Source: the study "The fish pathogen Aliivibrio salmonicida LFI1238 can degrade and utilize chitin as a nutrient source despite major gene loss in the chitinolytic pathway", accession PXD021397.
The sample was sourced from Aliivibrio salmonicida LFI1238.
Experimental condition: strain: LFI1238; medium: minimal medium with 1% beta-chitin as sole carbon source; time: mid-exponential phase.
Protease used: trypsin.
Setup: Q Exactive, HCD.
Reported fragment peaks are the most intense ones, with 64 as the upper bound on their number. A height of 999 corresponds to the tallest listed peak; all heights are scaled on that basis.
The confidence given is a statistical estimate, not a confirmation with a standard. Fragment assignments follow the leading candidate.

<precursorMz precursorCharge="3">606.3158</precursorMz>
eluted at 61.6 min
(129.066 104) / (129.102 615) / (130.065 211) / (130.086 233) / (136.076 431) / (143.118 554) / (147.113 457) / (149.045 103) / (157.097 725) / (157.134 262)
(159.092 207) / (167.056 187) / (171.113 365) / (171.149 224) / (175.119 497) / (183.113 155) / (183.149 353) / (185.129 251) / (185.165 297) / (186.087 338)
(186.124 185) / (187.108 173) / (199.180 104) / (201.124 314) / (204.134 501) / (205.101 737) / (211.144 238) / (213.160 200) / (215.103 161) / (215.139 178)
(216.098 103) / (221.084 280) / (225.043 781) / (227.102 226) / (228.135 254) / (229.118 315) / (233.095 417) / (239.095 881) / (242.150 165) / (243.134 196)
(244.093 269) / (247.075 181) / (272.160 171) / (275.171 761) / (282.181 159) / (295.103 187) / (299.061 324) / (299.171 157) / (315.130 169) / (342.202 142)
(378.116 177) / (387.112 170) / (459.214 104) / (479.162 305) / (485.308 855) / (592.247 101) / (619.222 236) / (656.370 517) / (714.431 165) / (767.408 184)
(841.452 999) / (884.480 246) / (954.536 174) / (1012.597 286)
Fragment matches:
147.113,y1+ +K
204.134,y2+ +G
275.171,y3+ +A
485.308,y5+ +PI
656.370,y7+ +GN
841.452,y9+ +GQ
954.536,y10+ +L
233.095,b2+ +TM
479.162,b4+ +MD
592.247,b5+ +I
129.102,y1-H2O+
130.086,y1-NH3+
186.124,y2-H2O+
187.108,y2-NH3+
767.408,y8-NH3+
205.101,a2+
242.150,internal ALG
272.160,internal LSA
282.181,internal PIA
299.171,internal LGQ
342.202,internal DIL
378.116,internal MMD
Suggested sequence: TMMDILSALGQGNPIAGK
Estimated confidence: 99%
PTMs: none; Chemical formula: C77H133N21O25S2; Mass error: +1.8 ppm; Explained intensity: 41%; Backbone bonds with an ion: 10 of 17; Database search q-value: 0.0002; From protein: Thioredoxin (VSAL_I0804, B6EHI9); Taxon: Aliivibrio salmonicida; Stretches of unproven order: T1-M2, M3-D4, L6-A8, G10-Q11, G12-N13, P14-I15